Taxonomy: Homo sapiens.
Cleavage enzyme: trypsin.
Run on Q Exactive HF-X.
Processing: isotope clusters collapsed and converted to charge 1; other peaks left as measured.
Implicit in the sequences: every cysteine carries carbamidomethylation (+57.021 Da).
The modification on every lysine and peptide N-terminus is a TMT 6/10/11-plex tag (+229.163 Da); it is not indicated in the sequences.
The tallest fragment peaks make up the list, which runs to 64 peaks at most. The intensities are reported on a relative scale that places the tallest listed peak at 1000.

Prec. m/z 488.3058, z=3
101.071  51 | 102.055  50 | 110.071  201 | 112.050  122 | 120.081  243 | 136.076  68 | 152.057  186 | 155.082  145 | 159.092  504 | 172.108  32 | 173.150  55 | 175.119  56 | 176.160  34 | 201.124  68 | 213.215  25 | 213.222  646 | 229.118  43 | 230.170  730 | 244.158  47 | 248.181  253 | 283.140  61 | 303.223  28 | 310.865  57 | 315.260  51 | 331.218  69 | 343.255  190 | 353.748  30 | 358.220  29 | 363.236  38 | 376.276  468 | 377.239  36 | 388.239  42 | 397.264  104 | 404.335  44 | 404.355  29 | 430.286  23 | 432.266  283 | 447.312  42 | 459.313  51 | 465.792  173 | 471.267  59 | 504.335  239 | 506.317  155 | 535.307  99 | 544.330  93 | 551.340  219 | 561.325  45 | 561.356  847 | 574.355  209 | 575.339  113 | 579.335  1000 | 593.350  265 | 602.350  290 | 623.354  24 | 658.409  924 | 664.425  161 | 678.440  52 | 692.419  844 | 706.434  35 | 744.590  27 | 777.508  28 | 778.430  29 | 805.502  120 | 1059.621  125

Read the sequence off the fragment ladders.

Charge 3+ and m/z 488.3058 put the neutral mass of the precursor at 1461.896 Da.

Reading the y ions from the C-terminus, with water plus a proton (19.018) as the start:
y1 376.276: +357.258 = K(+229.16)
y2 504.335: +128.059 = Q
y3 561.356: +57.021 = G
y4 658.409: +97.053 = P
Gap between the last y ion and the whole peptide (MH+): 804.49 = a stretch that the mass alone does not identify

Here is the b series, read from the N-terminus and starting from a proton (1.007):
b1 331.218: +330.211 = T with the terminal +229.16
b2 432.266: +101.048 = T
b3 579.335: +147.069 = F
b4 692.419: +113.084 = L/I
b5 805.502: +113.083 = L/I

Result: TTFLLPGQK, 1461.896 Da (calculated). The mass differences alone cannot distinguish L from I.

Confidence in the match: confident
Labelled peaks: 101.071 Imm-Q; 120.081 Imm-F; 155.082 internal-PG; 230.170 whole tag; 244.158 y2-NH3++; 283.140 internal-PGQ; 303.223 a1; 331.218 b1; 376.276 y1; 432.266 b2; 504.335 y2; 544.330 y3-NH3; 551.340 a3; 561.325 b3-H2O; 561.356 y3; 579.335 b3; 658.409 y4; 664.425 a4; 692.419 b4; 777.508 a5; 805.502 b5